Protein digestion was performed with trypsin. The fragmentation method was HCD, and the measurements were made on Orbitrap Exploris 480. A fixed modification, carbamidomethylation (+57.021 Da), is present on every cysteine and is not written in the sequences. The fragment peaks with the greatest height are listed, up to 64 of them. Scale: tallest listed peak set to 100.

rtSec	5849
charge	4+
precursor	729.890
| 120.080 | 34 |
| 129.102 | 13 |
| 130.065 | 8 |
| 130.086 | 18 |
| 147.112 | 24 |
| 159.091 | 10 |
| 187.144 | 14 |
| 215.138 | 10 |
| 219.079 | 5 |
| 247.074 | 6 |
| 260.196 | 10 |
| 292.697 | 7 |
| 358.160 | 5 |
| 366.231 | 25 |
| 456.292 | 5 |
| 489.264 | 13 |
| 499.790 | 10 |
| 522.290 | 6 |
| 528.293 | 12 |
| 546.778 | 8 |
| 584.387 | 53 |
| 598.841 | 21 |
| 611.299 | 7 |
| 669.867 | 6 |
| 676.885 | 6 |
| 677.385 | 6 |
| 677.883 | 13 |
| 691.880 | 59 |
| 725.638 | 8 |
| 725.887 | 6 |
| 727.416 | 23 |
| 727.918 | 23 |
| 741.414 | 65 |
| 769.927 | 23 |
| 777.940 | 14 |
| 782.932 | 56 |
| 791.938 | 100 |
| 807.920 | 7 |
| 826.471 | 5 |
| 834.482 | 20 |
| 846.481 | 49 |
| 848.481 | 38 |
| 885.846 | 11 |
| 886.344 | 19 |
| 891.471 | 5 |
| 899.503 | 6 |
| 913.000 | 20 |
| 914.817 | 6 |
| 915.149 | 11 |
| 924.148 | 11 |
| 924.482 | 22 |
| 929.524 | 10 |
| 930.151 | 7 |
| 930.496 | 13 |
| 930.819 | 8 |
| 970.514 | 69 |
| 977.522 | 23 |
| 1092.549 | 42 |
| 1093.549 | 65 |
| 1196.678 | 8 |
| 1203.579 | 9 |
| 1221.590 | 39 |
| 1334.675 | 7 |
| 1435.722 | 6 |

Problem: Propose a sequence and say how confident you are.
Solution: {"IRDASVTVRPTWVTIEDMDFPRLAK": "99%"}

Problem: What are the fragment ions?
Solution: 147.112 is y1 | 584.387 is y5 | 292.697 is y5++ | 366.231 is y6++ | 846.481 is y7 | 977.522 is y8 | 489.264 is y8++ | 1092.549 is y9 | 546.778 is y9++ | 1221.590 is y10 | 611.299 is y10++ | 1334.675 is y11 | 1435.722 is y12 | 499.790 is b9++ | 1196.678 is b11 | 598.841 is b11++ | 691.880 is b12++ | 741.414 is b13++ | 791.938 is b14++ | 528.293 is b14+++ | 848.481 is b15++ | 913.000 is b16++ | 970.514 is b17++ | 1093.549 is b19++ | 924.148 is b24+++ | 129.102 is y1-H2O | 130.086 is y1-NH3 | 1203.579 is y10-H2O | 782.932 is b14-H2O++ | 725.638 is prec-NH3++++ | 187.144 is int TI-CO | 215.138 is int TI | 219.079 is int DM-CO | 247.074 is int DM | 358.160 is int IED | 456.292 is int VTVR | 120.080 is immonium F | 159.091 is immonium W | 725.887 is prec-NH3++++ isotope | 924.482 is b24+++ isotope

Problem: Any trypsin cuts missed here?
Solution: Total missed: 2 (after R2 and R22).

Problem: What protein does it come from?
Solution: Eukaryotic translation initiation factor 3 subunit D (LOC113492047, A0A7E5VA16), residues 153 to 177.

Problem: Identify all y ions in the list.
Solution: y1, y5, y6, y7, y8, y9, y10, y11 and y12.